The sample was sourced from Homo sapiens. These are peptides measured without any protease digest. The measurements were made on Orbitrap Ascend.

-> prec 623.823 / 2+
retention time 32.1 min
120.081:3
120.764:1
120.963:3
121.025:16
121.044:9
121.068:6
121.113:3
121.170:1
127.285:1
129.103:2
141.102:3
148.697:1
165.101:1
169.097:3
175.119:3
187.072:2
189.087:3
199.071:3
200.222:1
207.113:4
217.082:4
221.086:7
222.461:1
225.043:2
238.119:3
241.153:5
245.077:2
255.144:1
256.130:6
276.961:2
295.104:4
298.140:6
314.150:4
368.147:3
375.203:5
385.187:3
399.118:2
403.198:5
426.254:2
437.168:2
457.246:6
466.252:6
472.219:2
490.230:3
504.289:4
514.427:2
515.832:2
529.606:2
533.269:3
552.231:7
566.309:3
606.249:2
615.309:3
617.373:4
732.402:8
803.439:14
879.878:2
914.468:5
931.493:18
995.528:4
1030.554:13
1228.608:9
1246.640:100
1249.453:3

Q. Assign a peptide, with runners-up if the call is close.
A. DTVQADLSKNR, very high

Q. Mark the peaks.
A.
- parent, 1246.64
- y8, 931.49
- y7, 803.44
- y6, 732.40
- y8(2+), 466.25
- b3-H2O, 298.14
- y8-H2O(2+), 457.25
- y8-NH3, 914.47
- y4, 504.29
- b2, 217.08
- y5, 617.37
- parent-NH3(2+), 615.31
- y10(2+), 566.31
- a2, 189.09
- b2-H2O, 199.07
- y1, 175.12

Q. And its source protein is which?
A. Leucine-rich repeat and calponin homology domain-containing protein 1 (LRCH1, Q9Y2L9), residues 98 to 108.

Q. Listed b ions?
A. b2.